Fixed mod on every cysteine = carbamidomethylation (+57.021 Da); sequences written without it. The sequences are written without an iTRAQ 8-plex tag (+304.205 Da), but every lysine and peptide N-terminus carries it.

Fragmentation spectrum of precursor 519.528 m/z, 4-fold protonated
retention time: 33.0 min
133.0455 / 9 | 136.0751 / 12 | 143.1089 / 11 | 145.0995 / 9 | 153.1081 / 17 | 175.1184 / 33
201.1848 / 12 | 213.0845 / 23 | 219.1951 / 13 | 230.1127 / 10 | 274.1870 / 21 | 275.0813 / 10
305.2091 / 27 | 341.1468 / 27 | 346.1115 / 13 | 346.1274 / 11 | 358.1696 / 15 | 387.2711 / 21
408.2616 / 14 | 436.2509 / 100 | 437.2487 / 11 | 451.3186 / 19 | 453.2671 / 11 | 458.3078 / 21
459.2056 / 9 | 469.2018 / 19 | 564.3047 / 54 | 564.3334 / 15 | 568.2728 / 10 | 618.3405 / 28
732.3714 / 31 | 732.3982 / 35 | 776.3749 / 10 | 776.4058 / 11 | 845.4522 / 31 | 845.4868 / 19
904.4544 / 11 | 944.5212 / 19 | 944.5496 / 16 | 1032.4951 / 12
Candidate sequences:
- MQPDQQVVINCAIVR (secure, 99%)
PTMs: only the fixed ones
Elemental formula: C81[13C]7H151N26[15N]O26S2
Theoretical neutral mass: 2074.0970 Da
Bond coverage: 13 of 14
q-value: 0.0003
Organism: Felis catus
Observed mass: 2074.083 Da
Peak identities: 436.25 [b1], 564.30 [b2], 175.12 [y1], 732.37 [y6], 845.45 [y7], 618.34 [y5], 305.21 [whole tag], 341.15 [int QPD], 213.08 [int PD], 274.19 [y2], 387.27 [y3], 458.31 [y4], 469.20 [int QPDQ], 944.52 [y8], 408.26 [a1], 1032.50 [b6], 776.41 [b4], 904.45 [b5], 568.27 [int PDQQV], 275.08 [int NC]

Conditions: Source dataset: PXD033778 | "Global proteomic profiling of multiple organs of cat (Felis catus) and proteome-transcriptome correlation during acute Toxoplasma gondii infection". Sample source (organism): Felis catus. Conditions of this sample: time: 7 days post-infection. The protease used was trypsin. Acquired on TripleTOF 5600.